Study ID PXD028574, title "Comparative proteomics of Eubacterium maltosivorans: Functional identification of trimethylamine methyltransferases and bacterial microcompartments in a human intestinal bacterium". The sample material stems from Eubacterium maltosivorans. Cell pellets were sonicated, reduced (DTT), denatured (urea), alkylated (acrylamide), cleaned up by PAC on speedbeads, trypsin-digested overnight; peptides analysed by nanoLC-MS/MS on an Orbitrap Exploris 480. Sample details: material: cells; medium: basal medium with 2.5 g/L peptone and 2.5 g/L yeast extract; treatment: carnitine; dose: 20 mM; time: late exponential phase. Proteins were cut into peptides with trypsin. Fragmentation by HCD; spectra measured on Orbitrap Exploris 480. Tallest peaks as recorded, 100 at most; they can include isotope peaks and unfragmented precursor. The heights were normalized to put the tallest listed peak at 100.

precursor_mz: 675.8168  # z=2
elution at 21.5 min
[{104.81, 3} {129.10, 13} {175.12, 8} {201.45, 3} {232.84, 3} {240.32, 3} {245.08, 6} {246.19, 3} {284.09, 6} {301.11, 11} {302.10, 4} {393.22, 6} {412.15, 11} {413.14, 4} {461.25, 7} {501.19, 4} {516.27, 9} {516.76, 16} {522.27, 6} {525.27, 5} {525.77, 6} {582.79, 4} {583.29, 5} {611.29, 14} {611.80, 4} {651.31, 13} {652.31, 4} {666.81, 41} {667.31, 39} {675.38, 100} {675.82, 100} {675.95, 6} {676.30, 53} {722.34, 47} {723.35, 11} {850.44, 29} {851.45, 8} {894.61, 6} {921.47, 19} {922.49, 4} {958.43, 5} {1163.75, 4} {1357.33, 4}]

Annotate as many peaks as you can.
y1 +R 175.12
y3 +AF 393.22
y4 +E 522.27
y5 +E 651.31
y6 +A 722.34
y7 +K 850.44
y8 +A 921.47
y9²⁺ +Q 525.27
y10²⁺ +D 582.79
y11²⁺ +G 611.29
b3 +EGD 302.10
b5 +QA 501.19
y9-H2O²⁺ 516.27
y9-NH3²⁺ 516.76
b3-H2O 284.09
b4-H2O 412.15
p-H2O²⁺ 666.81
p²⁺ 675.82
internal-GDQ 301.11
y9²⁺ iso1 525.77
y10²⁺ iso1 583.29
y11²⁺ iso1 611.80
y5 iso1 652.31
p-H2O²⁺ iso1 667.31
y6 iso1 723.35
y7 iso1 851.45

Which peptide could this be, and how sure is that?
EGDQAKAEEAFR
P(correct): 0.99

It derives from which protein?
Small ribosomal subunit protein bS20 (rpsT, A0A4P9CCE3), residues 41 to 52.

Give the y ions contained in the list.
y1, y3, y4, y5, y6, y7, y8, y9, y10 and y11.